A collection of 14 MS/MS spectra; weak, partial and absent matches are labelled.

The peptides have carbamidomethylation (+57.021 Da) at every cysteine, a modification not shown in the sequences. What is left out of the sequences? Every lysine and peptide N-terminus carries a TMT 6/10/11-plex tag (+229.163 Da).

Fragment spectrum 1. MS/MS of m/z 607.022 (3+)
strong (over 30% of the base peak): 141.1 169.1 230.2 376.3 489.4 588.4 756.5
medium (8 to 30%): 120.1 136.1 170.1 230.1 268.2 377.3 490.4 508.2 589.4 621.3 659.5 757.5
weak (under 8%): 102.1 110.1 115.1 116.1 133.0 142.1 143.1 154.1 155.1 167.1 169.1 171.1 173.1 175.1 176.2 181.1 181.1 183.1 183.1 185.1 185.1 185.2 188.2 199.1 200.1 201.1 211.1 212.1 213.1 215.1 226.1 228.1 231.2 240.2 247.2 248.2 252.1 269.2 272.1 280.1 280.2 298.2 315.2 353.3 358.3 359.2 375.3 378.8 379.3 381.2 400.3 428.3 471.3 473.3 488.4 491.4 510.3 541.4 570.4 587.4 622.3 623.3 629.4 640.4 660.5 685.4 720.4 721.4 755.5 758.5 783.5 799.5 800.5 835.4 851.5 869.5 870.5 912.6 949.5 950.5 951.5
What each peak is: -
Suggested sequence: no confident match
Precursor neutral mass: 1818.044 Da

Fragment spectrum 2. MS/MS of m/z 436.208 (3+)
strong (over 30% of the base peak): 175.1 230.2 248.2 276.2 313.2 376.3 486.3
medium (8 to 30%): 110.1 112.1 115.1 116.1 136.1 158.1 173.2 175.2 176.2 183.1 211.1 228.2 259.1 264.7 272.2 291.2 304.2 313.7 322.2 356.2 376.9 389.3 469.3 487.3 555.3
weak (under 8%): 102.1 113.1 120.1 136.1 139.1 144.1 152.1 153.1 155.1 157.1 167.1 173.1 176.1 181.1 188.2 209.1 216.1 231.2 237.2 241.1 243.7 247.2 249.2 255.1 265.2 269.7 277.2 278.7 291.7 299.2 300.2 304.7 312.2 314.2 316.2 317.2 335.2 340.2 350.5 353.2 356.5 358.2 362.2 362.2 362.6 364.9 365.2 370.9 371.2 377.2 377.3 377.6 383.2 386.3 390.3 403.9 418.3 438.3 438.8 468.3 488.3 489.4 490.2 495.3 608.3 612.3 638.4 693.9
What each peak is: -
Suggested sequence: no reliable match
Precursor neutral mass: 1305.602 Da

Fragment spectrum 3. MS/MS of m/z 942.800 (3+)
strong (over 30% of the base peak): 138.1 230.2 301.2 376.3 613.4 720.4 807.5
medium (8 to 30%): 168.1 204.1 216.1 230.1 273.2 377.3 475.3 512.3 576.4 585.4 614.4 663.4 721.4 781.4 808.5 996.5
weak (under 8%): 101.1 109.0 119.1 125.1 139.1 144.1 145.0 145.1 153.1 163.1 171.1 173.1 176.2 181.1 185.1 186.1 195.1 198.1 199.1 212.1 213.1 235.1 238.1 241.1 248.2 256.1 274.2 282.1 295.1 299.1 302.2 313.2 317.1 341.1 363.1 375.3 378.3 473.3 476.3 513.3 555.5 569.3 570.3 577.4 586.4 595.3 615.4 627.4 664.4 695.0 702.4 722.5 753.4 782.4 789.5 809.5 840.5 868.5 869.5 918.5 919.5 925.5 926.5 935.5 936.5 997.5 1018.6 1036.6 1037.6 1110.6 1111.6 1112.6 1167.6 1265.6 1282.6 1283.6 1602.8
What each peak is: y1 +K 376.3, y3 +YT(+79.97) 720.4, y4 +S 807.5, y2-98(2+) 230.2, y4-18 789.5, y1 iso1 377.3, y3 iso1 721.4, y4 iso1 808.5
Suggested sequence: KS(+79.97)DSRNY(+79.97)LPILNSYT(+79.97)K
Match confidence: 15%
Also possible: KS(+79.97)DSRNYLPILNS(+79.97)YT(+79.97)K (15%); KS(+79.97)DS(+79.97)RNYLPILNSYT(+79.97)K (10%); KSDS(+79.97)RNY(+79.97)LPILNSYT(+79.97)K (10%)
Same sequence; the site is what is uncertain.
Precursor neutral mass: 2825.378 Da

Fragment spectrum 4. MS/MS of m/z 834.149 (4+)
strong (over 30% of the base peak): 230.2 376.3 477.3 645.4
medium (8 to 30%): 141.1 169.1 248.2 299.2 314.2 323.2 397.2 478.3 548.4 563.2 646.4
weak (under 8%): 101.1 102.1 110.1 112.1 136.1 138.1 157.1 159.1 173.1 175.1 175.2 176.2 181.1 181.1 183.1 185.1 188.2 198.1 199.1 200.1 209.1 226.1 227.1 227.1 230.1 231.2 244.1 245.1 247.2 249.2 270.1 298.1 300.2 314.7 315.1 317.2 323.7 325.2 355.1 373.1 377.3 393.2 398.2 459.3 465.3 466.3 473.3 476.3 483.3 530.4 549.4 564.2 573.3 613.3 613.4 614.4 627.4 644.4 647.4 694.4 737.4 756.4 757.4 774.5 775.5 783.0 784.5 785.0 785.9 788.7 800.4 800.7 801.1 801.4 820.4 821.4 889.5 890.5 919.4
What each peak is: -
Suggested sequence: unknown
Precursor neutral mass: 3332.567 Da

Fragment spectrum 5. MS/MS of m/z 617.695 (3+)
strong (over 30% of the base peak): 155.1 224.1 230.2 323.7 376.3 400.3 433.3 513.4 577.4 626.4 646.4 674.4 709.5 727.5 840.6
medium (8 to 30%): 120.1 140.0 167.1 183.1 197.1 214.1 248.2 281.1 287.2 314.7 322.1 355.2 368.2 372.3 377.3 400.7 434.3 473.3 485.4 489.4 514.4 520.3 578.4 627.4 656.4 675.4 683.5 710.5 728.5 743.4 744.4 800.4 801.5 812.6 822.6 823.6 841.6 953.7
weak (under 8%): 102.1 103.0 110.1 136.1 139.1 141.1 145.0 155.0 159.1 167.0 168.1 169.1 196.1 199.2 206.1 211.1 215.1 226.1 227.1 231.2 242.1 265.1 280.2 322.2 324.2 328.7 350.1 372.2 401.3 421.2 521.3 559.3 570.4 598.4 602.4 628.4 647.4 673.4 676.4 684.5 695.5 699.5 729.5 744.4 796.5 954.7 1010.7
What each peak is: y1 +K 376.3, y2 +H 513.4, y3 +I 626.4, y4 +T 727.5, y5 +L 840.6, y5(3+) 281.1, y4-18 709.5, y5-18 822.6, b2-18 489.4, b3-17 646.4, immonium H 110.1, immonium F 120.1, immonium Y 136.1, y1 iso1 377.3, y2 iso1 514.4, y3 iso1 627.4, b3-17 iso1 647.4, y4 iso1 728.5, y5-18 iso1 823.6, y5 iso1 841.6
Suggested sequence: YNRFSNLTIHK
Match confidence: 95%
Chemical formula: C79[13C]8H137N21[15N]2O21
Monoisotopic mass: 1850.0568 Da
Share of listed intensity explained: 37%
Protein match: Zinc finger protein 107 (ZNF107, Q9UII5)
Precursor neutral mass: 1850.063 Da
Order taken from the database: Y1-N6

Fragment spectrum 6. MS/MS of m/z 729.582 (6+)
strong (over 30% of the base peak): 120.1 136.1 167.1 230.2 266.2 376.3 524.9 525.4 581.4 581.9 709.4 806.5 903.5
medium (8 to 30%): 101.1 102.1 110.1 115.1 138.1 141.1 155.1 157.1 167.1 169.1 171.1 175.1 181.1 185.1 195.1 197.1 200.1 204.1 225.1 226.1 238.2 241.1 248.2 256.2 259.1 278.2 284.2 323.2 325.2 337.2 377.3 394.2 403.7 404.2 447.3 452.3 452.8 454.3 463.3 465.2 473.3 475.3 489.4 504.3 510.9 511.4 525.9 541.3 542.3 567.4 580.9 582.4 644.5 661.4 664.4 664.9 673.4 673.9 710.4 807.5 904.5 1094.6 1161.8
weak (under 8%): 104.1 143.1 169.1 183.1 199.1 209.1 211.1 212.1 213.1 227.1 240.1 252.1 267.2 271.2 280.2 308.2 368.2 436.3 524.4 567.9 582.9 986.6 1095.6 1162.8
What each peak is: -
Suggested sequence: unassigned
Precursor neutral mass: 4371.448 Da

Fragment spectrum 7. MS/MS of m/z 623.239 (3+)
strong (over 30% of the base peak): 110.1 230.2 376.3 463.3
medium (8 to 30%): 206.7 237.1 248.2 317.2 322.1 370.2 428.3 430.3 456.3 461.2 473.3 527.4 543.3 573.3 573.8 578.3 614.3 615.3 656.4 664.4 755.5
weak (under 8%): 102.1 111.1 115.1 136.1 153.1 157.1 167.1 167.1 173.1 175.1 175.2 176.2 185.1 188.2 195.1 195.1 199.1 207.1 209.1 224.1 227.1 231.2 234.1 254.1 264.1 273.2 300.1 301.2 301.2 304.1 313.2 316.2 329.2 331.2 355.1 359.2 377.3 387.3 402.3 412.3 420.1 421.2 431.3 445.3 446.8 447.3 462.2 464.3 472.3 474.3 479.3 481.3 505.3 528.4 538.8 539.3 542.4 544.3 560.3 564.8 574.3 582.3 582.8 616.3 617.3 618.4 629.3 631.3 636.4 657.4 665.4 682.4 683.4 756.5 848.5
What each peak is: y1 +K 376.3, y2 +S 463.3, y3 +D 578.3, b1 +S 317.2, b2 +L 430.3, y2-18 445.3, y3-18 560.3, b2-18 412.3, b4-98 614.3, a2 402.3, y1 iso1 377.3, b2 iso1 431.3, y2 iso1 464.3
Suggested sequence: SLS(+79.97)DS(+79.97)ES(+79.97)DDSK
Match confidence: 95%
Chemical formula: C60[13C]8H115N14[15N]2O38P3
Monoisotopic mass: 1866.6980 Da
Share of listed intensity explained: 20%
Protein match: Chromobox protein homolog 3 (CBX3, Q13185)
Precursor neutral mass: 1866.695 Da
Order taken from the database: S3-D8

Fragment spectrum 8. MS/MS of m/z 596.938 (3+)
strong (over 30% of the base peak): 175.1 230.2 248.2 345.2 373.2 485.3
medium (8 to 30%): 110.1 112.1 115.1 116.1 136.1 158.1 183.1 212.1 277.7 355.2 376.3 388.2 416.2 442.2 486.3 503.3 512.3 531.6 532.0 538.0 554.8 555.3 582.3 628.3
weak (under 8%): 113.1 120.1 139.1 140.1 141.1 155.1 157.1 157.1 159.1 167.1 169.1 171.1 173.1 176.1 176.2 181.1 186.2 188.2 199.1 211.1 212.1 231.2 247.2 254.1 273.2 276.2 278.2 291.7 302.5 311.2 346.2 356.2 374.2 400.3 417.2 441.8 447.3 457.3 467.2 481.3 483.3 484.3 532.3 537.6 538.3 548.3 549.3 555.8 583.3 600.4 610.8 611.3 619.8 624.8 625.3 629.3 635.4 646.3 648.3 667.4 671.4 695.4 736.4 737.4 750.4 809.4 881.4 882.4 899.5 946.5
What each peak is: y1 +R 175.1, y2 +T 276.2, y3 +P 373.2, b1 +D 345.2, b2 +A 416.2, y1-17 158.1, y3-18 355.2, y5-98 628.3, y9-98(2+) 554.8, b3-98 485.3, b4-98 582.3, b5-98 695.4, b6-98 809.4, b7-98(2+) 483.3, a2 388.2, y8(2+) or a3 555.3, y3 iso1 374.2, b2 iso1 417.2, b3-98 iso1 486.3, y5-98 iso1 629.3
Suggested sequence: DAS(+79.97)PINRWS(+79.97)PTR
Match confidence: 99%
Chemical formula: C68[13C]4H116N21[15N]O27P2
Monoisotopic mass: 1787.7960 Da
Share of listed intensity explained: 45%
Protein match: Serine/threonine-protein kinase PRP4 homolog (PRP4K, Q13523)
Precursor neutral mass: 1787.792 Da
Order taken from the database: S3-S9

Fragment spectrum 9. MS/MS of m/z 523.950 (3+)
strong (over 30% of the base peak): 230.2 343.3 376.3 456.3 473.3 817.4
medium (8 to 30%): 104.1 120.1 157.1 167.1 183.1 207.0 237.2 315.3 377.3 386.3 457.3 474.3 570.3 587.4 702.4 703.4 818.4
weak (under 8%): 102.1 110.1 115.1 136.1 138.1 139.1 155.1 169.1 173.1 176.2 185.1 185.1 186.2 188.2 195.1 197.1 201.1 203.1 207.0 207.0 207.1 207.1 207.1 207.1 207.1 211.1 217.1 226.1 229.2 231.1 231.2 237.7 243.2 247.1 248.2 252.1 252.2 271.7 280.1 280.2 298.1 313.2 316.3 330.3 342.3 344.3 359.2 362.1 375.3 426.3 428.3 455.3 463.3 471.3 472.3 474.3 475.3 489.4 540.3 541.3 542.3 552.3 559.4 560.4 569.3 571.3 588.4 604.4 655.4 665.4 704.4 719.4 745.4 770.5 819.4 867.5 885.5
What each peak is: y1 +K 376.3, y4 +NIV 702.4, y5 +D 817.4, y8(2+) +QDL 587.4, y3-18 570.3, b3-98 542.3, b4-98 655.4, y4 iso1 703.4, y5 iso1 818.4
Suggested sequence: S(+79.97)QDLDNIVK
Match confidence: 98%
Chemical formula: C59[13C]8H115N14[15N]2O24P
Monoisotopic mass: 1568.8217 Da
Share of listed intensity explained: 26%
Protein match: Sciellin (SCEL, O95171)
Precursor neutral mass: 1568.828 Da
Order taken from the database: Q2-L4, N6-V8

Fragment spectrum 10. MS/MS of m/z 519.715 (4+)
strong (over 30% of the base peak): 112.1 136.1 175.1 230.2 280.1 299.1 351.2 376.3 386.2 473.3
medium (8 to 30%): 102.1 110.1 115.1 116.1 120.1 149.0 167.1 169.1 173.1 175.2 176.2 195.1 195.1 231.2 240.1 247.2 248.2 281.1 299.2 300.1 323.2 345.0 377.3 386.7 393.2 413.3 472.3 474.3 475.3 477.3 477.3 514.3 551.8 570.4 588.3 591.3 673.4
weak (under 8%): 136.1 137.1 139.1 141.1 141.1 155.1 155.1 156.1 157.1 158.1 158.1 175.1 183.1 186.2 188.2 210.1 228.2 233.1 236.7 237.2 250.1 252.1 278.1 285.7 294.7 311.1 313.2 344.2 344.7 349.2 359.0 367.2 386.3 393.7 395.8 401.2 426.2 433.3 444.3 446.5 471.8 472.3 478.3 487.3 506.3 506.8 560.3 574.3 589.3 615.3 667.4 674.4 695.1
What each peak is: -
Suggested sequence: unidentified
Precursor neutral mass: 2074.831 Da

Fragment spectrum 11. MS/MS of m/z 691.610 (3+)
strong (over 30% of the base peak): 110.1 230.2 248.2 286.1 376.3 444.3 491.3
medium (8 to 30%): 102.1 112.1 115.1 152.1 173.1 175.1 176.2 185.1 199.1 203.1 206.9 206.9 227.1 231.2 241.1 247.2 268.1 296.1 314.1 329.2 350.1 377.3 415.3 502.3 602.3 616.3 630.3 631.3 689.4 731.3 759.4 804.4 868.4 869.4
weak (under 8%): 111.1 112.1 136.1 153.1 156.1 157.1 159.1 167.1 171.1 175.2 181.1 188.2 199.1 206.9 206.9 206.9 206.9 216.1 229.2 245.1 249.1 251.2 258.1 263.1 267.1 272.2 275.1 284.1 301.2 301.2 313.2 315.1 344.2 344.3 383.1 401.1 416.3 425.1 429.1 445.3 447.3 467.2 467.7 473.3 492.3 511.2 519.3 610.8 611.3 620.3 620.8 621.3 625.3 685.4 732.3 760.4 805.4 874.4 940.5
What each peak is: -
Suggested sequence: not identified
Precursor neutral mass: 2071.808 Da

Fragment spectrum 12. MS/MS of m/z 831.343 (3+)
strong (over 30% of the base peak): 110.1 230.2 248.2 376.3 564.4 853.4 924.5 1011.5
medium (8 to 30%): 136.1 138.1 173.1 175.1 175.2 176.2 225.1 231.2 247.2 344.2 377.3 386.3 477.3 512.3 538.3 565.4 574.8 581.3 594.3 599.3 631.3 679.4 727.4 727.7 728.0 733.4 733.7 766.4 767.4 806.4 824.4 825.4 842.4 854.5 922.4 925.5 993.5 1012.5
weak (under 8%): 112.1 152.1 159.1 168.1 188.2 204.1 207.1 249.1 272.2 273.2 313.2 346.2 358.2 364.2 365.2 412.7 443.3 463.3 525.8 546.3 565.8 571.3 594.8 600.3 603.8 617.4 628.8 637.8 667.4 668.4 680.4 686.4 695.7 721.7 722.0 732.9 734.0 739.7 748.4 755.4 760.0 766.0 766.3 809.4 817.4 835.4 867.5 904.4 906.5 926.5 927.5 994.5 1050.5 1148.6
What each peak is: y1 +K 376.3, y2 +T 477.3, y3 +S 564.4, y4 +D 679.4, y5 +S 766.4, y6 +S 853.4, y7 +A 924.5, y8 +S 1011.5, y9 +H 1148.6, y9(2+) 574.8, b1 +R 386.3, b2 +G 443.3, b4 +SS 617.4, y3-18 546.3, y5-18 748.4, y6-18 835.4, y7-18 906.5, y8-18 993.5, b3-18 512.3, b5-98 686.4, immonium H 110.1, y1 iso1 377.3, y3 iso1 565.4, y4 iso1 680.4, y5 iso1 767.4, y6 iso1 854.5, y7 iso1 925.5, y8 iso1 1012.5
Suggested sequence: RGSSS(+79.97)S(+79.97)S(+79.97)PEHSASSDSTK
Match confidence: 85%
Also possible: RGS(+79.97)SSS(+79.97)S(+79.97)PEHSASSDSTK (5%)
Same sequence; the site is what is uncertain.
Chemical formula: C84[13C]8H155N26[15N]2O46P3
Monoisotopic mass: 2491.0072 Da
Share of listed intensity explained: 49%
Protein match: Ubiquitin carboxyl-terminal hydrolase 36 (USP36, Q9P275)
Precursor neutral mass: 2491.007 Da
Order taken from the database: S5-E9

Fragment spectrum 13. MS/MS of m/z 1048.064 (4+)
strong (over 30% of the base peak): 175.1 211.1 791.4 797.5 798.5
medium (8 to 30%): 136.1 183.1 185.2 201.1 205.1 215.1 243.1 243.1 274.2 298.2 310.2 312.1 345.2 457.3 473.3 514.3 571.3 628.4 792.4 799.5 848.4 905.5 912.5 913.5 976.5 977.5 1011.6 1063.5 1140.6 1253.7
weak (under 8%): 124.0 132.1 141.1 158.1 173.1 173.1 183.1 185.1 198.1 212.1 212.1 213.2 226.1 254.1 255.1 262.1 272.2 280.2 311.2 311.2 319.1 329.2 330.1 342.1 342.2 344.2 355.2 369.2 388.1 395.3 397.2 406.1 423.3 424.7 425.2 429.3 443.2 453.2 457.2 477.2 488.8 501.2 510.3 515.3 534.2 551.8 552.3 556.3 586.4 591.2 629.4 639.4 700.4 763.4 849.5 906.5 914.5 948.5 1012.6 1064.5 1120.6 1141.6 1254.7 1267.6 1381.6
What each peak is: -
Suggested sequence: unidentified
Precursor neutral mass: 4188.227 Da

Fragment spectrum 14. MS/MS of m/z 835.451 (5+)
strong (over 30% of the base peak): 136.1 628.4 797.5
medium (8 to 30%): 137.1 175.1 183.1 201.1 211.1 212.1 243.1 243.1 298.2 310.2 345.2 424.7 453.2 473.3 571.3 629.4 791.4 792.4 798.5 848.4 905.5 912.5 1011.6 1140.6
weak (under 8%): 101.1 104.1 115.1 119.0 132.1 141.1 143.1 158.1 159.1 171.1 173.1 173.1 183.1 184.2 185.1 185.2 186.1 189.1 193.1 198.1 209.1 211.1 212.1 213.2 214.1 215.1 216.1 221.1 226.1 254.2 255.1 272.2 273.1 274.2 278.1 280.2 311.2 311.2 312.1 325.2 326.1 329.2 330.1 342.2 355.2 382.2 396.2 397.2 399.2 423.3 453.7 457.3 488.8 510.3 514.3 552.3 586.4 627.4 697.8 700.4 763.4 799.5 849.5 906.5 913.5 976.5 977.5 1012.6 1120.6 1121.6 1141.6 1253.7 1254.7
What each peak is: y1 +R 175.1, y2 +P 272.2, y9(2+) 571.3, b12(2+) 905.5, y11-98 1253.7, b2-18 382.2, b14(2+) or b7-17 1140.6, immonium Y 136.1
Suggested sequence: LGGVKFPPDIYYKIFTHRPIEDLCANS(+79.97)PR with an M+2 precursor
Match confidence: 95%
Chemical formula: C181[13C]12H300N44[15N]3O51PS
Monoisotopic mass: 4170.2098 Da
Share of listed intensity explained: 19%
Protein match: Protein MFI (MFI, Q8NCR3)
Precursor neutral mass: 4172.219 Da (M+2 peak)
Order taken from the database: L1-Y12, K13-I20, E21-S27

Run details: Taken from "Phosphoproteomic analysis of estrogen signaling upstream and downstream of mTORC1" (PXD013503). The material is from Homo sapiens. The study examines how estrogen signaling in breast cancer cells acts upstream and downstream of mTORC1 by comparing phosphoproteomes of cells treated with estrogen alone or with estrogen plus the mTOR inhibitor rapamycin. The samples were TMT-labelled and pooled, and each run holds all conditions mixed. Cells digested with trypsin, TMT-labelled, phosphopeptide-enriched and fractionated; LC-MS/MS on a Q Exactive. The spectra were recorded on Q Exactive. Fragment masses are of low resolution, good to about 0.5 m/z.